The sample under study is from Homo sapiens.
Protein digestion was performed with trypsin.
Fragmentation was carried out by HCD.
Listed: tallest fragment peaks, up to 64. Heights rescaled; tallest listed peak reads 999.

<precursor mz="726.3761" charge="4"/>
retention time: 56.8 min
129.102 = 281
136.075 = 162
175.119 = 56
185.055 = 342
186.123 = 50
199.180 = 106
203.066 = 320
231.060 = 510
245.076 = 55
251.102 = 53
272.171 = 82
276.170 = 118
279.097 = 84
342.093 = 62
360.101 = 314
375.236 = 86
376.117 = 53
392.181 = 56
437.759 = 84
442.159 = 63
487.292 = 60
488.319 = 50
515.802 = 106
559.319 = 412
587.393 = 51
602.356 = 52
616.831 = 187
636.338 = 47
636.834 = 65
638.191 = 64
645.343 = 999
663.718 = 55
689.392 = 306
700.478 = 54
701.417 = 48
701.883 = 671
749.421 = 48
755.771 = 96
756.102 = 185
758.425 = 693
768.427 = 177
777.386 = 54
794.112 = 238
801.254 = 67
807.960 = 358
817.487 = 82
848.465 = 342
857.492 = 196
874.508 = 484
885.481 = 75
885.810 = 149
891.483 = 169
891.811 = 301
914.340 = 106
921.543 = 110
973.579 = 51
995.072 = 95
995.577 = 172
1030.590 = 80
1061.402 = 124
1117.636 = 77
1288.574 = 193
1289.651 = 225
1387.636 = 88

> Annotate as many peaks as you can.
y_13++ 645.343 | y_15++ 758.425 | y_14++ 701.883 | b_2 231.060 | y_8 874.508 | y_11++ 559.319 | y_16++ 807.960 | y_23+++ 848.465 | a_2 203.066 | b_3 360.101 | y_6 689.392 | y_24+++ 13C 891.811 | y_22+++ 794.112 | y_17++ 857.492 | b_10 1288.574 | y_12++ 616.831 | y_21+++ 13C 756.102 | y_19++ 13C 995.577 | y_24+++ 891.483 | imm Y 136.075 | b_8 1061.402 | int(FK) 276.170 | y_18++ 921.543 | y_10++ 515.802 | b_7 914.340 | y_21+++ 755.771 | y_19++ 995.072 | b_11 1387.636 | y_3 375.236 | int(YD) 279.097 | y_8++ 437.759 | y_7 817.487 | y_10 1030.590 | y_11 1117.636 | b_6 801.254 | y_13-NH3++ 636.834 | b_5 638.191 | int(YDY) 442.159 | b_3-H2O 342.093 | y_9++ 487.292 | int(DYL) 392.181 | y_1 175.119 | y_19+++ 663.718 | int(DE) 245.076 | int(YD-CO) 251.102 | y_5 602.356 | y_9 973.579 | y_4 488.319 | int(GK) 186.123 | y_20+++ 701.417 | y_15-H2O++ 749.421 | y_13-H2O++ 636.338

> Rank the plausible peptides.
DDEYDYLFKVVLIGDSGVGKSNLLSR
Posterior probability: 99%